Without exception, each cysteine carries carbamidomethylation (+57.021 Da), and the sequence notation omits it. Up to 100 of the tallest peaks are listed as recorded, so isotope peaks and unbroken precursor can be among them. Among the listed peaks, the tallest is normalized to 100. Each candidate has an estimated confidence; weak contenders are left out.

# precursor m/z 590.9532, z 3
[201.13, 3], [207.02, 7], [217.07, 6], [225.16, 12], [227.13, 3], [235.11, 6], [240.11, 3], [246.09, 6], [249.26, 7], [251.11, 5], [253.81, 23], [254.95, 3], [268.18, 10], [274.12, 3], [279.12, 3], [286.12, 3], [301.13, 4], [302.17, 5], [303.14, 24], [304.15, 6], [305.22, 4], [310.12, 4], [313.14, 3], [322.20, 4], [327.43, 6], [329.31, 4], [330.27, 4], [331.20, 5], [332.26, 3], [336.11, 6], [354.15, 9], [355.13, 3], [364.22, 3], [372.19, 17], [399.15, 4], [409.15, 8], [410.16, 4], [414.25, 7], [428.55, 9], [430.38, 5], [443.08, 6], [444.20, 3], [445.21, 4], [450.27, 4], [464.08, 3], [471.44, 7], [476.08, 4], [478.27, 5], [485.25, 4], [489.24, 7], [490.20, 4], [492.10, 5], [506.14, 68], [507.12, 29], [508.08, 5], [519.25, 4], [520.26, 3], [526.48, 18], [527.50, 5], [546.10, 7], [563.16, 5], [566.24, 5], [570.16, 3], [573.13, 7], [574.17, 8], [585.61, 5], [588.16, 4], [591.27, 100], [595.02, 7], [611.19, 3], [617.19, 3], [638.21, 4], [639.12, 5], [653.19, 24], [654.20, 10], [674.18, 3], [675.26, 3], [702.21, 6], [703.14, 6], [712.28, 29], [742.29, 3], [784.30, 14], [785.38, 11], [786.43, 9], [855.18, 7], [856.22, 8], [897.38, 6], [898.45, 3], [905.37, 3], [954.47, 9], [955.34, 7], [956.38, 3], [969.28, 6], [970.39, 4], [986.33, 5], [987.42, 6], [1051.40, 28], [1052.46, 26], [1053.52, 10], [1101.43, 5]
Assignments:
ion	m/z
y(2)	322.20
y(3)	409.15
y(4)	506.14
y(4)(2+)	253.81
y(5)	653.19
y(6)	784.30
y(7)	897.38
y(8)	954.47
y(9)	1051.40
y(9)(2+)	526.48
y(10)(2+)	595.02
y(11)(2+)	638.21
y(12)(2+)	712.28
b(10)	987.42
b(7)-18	702.21
b(9)-18(2+)	428.55
y(4) 13C	507.12
y(5) 13C	654.20
y(7) 13C	898.45
y(8) 13C	955.34
Match: GGSFFSHPGLMFPSFR
Certainty: 99%
Runners-up: -
PTMs: none | Formula: C84H115N21O20S | Precursor error: +1.7 ppm | Matched intensity: 36% | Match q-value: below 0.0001 | Protein match: Uncharacterized protein YfmG (yfmG, O34722) | Residues: 433-448

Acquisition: Biological source: Bacillus subtilis subsp. subtilis NCIB 3610 = ATCC 6051 = DSM 10. Recorded for this sample: strain: NCIB 3610; material: pellicle biofilm cells; time: 32 h. Digested with trypsin. Fragmented by HCD. Expect fragment mass errors of up to 0.5 m/z.